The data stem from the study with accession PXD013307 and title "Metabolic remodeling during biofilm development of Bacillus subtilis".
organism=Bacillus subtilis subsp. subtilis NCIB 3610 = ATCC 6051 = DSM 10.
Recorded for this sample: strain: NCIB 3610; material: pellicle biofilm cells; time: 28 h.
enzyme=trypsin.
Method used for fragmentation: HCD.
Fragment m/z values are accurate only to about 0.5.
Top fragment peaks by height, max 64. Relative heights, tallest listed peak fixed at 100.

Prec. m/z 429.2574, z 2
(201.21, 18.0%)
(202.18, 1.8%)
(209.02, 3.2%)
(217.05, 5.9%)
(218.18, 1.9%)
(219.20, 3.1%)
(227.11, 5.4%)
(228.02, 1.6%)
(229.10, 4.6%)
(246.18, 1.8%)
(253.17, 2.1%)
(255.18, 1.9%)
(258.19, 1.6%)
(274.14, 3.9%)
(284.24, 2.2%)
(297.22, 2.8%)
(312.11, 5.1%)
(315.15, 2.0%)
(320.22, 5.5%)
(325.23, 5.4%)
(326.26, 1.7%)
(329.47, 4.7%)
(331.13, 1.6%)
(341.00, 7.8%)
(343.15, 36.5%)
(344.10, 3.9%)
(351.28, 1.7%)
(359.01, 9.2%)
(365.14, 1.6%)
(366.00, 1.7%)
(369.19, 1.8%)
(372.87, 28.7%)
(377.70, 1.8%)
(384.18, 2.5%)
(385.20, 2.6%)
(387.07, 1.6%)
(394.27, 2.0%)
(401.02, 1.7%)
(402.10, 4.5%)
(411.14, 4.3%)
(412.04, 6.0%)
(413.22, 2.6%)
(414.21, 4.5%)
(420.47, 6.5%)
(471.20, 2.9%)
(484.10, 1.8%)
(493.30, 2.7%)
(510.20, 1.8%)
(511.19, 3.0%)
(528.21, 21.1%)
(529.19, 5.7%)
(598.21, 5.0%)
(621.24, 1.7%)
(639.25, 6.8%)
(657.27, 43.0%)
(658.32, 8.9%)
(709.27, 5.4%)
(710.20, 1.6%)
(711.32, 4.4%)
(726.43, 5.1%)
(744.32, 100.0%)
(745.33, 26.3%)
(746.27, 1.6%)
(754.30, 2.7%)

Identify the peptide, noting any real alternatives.
ISEGKPVK
Match probability: 0.99

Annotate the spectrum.
201.21: b2, 229.10: y2-NH3, 312.11: b3-H2O, 325.23: y3-H2O, 343.15: y3, 359.01: a4, 372.87: y7++, 471.20: y4, 511.19: y5-NH3, 528.21: y5, 529.19: y5 isotope, 639.25: y6-H2O, 657.27: y6, 658.32: y6 isotope, 711.32: b7, 744.32: y7, 745.33: y7 isotope

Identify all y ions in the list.
y3, y4, y5, y6 and y7.

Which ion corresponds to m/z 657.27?
Peak m/z 657.27 -> y6: the last 6 residues (EGKPVK), charge 1+.

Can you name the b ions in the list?
b2 and b7.

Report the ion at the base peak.
The signal at m/z 744.32 is annotated y7: the last 7 residues (SEGKPVK), charge 1+.